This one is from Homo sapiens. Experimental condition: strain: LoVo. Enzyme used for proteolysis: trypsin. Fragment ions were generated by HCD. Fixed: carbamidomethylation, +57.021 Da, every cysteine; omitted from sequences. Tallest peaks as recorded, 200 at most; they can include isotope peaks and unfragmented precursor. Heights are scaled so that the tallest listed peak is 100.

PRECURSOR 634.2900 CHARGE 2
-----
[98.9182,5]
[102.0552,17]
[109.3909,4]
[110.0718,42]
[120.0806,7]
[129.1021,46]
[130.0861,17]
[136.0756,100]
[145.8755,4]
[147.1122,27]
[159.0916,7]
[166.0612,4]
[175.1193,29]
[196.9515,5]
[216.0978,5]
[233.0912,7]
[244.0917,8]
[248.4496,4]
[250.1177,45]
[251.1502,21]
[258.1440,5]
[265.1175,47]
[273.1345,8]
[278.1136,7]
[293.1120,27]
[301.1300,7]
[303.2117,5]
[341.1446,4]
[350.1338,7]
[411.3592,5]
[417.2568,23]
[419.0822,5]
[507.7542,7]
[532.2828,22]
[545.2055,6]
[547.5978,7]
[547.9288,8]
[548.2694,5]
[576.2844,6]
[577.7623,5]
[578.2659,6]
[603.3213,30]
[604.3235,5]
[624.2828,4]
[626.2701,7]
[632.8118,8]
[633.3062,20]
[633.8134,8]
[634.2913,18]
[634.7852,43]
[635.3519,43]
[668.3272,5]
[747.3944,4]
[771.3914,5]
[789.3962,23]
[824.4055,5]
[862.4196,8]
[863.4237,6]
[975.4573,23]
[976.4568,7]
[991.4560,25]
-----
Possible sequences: {"YEGEWAN[Deamidated]NKR": 0.98}
Theoretical neutral mass: 1266.5629 Da
Cleavages seen: 8 of 9
Observed mass: 1266.565 Da
Residues whose order the peaks leave open: Y1-E2
Marked peaks: y1 at 175.1193, y2 at 303.2117, y3 at 417.2568, y4 at 532.2828, y5 at 603.3213, y6 at 789.3962, y8 at 975.4573, b2 at 293.1120, b3 at 350.1338, a2 at 265.1175, precursor^2 at 634.2913, imm. E at 102.0552, imm. Y at 136.0756, imm. W at 159.0916, y5 isotope at 604.3235, y8 isotope at 976.4568